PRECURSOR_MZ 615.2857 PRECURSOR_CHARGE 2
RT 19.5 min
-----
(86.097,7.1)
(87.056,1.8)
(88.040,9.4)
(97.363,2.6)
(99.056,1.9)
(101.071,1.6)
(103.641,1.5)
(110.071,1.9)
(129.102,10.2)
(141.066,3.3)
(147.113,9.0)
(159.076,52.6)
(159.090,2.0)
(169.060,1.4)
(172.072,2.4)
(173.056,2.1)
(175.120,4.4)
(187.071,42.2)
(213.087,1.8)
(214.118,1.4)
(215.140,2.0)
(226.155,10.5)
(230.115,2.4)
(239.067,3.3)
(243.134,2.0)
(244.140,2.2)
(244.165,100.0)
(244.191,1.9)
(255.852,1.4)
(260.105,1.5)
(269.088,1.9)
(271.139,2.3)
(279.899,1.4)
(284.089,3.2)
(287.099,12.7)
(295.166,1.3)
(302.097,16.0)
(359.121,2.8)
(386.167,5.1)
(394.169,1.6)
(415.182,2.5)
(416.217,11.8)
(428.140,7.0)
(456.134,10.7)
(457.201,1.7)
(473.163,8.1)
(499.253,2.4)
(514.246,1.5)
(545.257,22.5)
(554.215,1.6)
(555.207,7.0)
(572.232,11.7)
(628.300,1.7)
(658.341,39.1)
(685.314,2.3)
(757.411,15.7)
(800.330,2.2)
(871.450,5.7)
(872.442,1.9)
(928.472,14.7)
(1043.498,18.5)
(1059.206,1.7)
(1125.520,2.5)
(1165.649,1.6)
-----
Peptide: DADGNVIEGDPK (0.99)
Elemental formula: C50H80N14O22 | Calculated mass: 1228.5572 Da | Error: -0.3 ppm | Intensity explained: 88% | Bond coverage: 9 of 11 | Species: Paracoccus denitrificans | Precursor neutral mass: 1228.557 Da
Ions assigned:
mz,ion
86.097,immonium L/I
87.056,immonium N
88.040,a1+
129.102,y1-H2O+
147.113,y1+
159.076,a2+
169.060,b2-H2O+
172.072,internal GN
173.056,internal DG
187.071,b2+
213.087,internal DP
214.118,internal NV
215.140,internal IE-CO
226.155,y2-H2O+
243.134,internal IE
244.165,y2+
271.139,internal GNV
284.089,b3-H2O+
287.099,internal DGN
302.097,b3+
359.121,b4+
386.167,internal DGNV
415.182,internal IEGD
416.217,y4+
456.134,b5-NH3+
473.163,b5+
545.257,y5+
554.215,b6-H2O+
555.207,b6-NH3+
572.232,b6+
658.341,y6+
685.314,b7+
757.411,y7+
871.450,y8+
928.472,y9+
1043.498,y10+

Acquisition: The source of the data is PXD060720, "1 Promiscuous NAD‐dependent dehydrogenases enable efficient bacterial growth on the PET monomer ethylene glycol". Sample: Paracoccus denitrificans SD1. The protease here was trypsin. The spectra come from Orbitrap Exploris 480, and fragmentation was by HCD.